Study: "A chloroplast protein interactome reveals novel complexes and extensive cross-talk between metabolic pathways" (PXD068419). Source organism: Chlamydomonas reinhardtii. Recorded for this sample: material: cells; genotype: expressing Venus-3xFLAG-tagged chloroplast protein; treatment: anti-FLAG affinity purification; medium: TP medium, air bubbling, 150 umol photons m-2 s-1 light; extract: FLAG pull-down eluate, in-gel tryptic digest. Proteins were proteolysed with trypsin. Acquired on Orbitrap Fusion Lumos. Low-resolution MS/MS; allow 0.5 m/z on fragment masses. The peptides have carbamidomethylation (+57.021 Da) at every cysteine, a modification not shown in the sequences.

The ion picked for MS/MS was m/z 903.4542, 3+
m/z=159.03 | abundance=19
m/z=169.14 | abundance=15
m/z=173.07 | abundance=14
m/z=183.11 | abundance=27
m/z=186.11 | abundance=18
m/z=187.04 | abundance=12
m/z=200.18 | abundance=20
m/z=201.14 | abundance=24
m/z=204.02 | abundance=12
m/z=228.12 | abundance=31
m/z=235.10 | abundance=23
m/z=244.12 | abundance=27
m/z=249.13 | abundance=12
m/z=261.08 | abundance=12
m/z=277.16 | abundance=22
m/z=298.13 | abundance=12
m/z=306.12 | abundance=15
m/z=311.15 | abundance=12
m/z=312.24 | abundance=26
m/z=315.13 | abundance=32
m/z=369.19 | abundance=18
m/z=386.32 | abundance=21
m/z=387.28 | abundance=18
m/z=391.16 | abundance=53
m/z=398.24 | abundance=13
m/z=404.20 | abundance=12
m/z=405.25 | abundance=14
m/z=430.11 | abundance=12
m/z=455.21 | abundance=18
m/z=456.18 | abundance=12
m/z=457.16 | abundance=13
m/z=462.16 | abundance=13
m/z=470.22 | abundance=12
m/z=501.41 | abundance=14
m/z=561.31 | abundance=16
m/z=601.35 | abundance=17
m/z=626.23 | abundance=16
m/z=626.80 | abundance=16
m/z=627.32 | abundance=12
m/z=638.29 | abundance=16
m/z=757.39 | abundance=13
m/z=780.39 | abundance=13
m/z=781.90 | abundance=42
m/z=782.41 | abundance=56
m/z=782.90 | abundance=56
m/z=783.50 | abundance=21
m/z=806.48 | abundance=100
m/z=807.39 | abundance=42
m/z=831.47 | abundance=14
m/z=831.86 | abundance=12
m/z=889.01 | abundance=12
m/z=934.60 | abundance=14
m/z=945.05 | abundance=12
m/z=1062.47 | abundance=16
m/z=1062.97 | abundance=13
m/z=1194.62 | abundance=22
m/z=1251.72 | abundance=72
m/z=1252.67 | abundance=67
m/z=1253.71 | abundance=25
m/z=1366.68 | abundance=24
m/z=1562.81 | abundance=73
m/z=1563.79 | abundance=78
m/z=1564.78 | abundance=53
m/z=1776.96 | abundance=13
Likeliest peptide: LSADQAAYINVPVDGPYKPAHYRY
Reliability: secure, 99%
PTMs: none | Chemical formula: C125H182N32O36 | Calculated monoisotopic mass: 2707.3395 Da | Precursor error: +0.5 ppm | Explained intensity: 43% | Bonds covered: 11 of 23 | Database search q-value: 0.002 | Taxon: Chlamydomonas reinhardtii | Order taken from the database: L1-S2, A3-A6, A7-Y8, I9-N10, P12-V13, P16-Y17, K18-A20, Y22-Y24
Assigned peaks: 806.48 y6 or b16 2+, 1563.79 y13 M+1, 1562.81 y13, 1251.72 y10, 1252.67 y10 M+1, 781.90 y13 2+, 183.11 b2-H2O, 244.12 a3, 201.14 b2, 1366.68 y11, 1194.62 y9, 369.19 b4-H2O, 638.29 y4, 1062.47 y18 2+, 173.07 a2, 831.47 y14 2+, 501.41 y3, 934.60 y7, 945.05 y16 2+